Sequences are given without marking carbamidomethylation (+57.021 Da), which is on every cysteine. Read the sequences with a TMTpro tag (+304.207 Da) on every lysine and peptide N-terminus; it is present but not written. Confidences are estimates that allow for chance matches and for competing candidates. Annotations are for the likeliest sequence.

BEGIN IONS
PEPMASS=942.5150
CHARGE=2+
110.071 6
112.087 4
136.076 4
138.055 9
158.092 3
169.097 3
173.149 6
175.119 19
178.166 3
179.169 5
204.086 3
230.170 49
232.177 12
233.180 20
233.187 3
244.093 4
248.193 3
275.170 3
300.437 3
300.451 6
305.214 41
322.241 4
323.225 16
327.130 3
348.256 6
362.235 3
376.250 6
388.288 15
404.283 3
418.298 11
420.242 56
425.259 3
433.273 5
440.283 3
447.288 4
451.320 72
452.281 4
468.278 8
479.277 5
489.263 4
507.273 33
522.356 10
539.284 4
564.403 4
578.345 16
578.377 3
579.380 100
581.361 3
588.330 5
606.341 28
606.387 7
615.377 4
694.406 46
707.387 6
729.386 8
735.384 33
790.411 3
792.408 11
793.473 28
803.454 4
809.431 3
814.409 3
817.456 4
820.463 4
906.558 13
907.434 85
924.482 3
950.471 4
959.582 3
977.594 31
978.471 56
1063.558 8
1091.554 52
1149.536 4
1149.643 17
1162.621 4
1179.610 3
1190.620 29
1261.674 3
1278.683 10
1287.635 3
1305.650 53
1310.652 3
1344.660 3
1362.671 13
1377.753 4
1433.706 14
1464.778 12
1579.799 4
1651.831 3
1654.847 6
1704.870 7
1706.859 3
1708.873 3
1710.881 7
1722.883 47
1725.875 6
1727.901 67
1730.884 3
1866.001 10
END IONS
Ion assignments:
451.32,y1+ +K
522.36,y2+ +A
579.38,y3+ +G
694.41,y4+ +N[Deamidated]
793.47,y5+ +V
906.56,y6+ +L
977.59,y7+ +A
1149.64,y9+ +GD
1278.68,y10+ +E
1377.75,y11+ +V
1464.78,y12+ +S
420.24,b1+ +D
507.27,b2+ +S
606.34,b3+ +V
735.38,b4+ +E
792.41,b5+ +G
907.43,b6+ +D
978.47,b7+ +A
1091.55,b8+ +L
1190.62,b9+ +V
1305.65,b10+ +N[Deamidated]
1362.67,b11+ +G
1433.71,b12+ +A
489.26,b2-H2O+
588.33,b3-H2O+
1287.64,b10-H2O+
1344.66,b11-H2O+
479.28,a2+
578.35,a3+
707.39,a4+
950.47,a7+
1063.56,a8+
1162.62,a9+
244.09,int GDA
305.21,tag ion
ID: DSVEGDALVN[Deamidated]GAK
ID confidence: 0.99
Alternatives: -
Modifications: deamidation on N10
Monoisotopic mass: 1883.0133 Da
Precursor mass error: +1.1 ppm
Intensity explained: 65%
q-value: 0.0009
From protein: Transport and Golgi organization protein 1 homolog (MIA3, Q5JRA6)
Location: 593-605
Neutral mass: 1883.015 Da

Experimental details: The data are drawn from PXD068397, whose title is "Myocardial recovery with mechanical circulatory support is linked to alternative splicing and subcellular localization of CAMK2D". Sample from Homo sapiens. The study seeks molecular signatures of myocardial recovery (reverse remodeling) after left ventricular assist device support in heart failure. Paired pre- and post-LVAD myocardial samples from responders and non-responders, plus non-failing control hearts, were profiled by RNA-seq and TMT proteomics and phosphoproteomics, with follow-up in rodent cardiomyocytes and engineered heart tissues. The peptides result from digestion with trypsin. Instrument | Q Exactive HF-X. Multiply charged fragments may be listed at their singly charged m/z, since the data were charge-deconvoluted.